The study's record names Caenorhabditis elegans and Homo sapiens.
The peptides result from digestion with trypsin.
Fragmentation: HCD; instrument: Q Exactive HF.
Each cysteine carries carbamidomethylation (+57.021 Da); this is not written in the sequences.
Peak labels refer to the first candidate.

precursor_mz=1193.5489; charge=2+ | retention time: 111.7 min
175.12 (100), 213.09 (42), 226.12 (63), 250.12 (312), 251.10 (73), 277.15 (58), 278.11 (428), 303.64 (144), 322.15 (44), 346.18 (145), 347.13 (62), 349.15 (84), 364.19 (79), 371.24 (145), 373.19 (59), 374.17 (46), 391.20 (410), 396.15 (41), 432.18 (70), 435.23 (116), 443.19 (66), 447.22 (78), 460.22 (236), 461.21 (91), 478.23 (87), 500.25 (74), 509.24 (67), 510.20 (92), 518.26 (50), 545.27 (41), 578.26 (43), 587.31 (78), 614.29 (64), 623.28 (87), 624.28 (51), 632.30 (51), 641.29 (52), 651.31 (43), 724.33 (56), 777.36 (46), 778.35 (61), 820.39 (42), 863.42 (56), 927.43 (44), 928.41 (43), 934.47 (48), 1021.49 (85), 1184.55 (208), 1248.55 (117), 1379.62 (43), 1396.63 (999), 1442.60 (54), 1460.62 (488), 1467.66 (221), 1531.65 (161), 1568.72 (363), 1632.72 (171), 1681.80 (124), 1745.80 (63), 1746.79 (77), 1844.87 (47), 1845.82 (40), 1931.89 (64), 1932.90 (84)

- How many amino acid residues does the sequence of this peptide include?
  It contains 20 residues.

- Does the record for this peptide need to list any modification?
  Yes. Modification list: oxidation on M19.

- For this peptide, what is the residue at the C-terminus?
  Arginine, written R.

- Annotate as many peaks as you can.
  y1+ +R 175.12
y2+ +M[+15.9949] 322.15
y3+ +I 435.23
y5+ +TD 651.31
y7+ +FE 927.43
y10+ +YSA 1248.55
y12+ +PD 1460.62
y13+ +A 1531.65
y14+ +T 1632.72
y15+ +L 1745.80
b2+ +NY 278.11
b3+ +L 391.20
b4+ +S 478.23
b5+ +Y 641.29
y3-CH4SO+ 371.24
y5-CH4SO+ 587.31
y9-CH4SO+ 1021.49
y12-CH4SO+ 1396.63
y12-H2O+ 1442.60
y13-CH4SO+ 1467.66
y14-CH4SO+ 1568.72
y15-CH4SO+ 1681.80
y16-CH4SO+ 1844.87
y17-CH4SO+ 1931.89
b3-H2O+ 373.19
b3-NH3+ 374.17
b4-H2O+ 460.22
b4-NH3+ 461.21
b5-H2O+ 623.28
b5-NH3+ 624.28
a2+ 250.12
precursor-H2O++ 1184.55
int PD 213.09
int SY 251.10
int YL 277.15
int YLS-H2O 346.18
int YLS 364.19
y15+ isotope 1746.79
y17-CH4SO+ isotope 1932.90

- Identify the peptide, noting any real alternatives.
  NYLSYLTAPDYSAFETDIM[+15.9949]R - 0.99

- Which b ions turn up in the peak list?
  b2, b3, b4 and b5.

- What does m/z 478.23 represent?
  m/z 478.23, ion b4+, the first 4 residues (NYLS), charge 1+.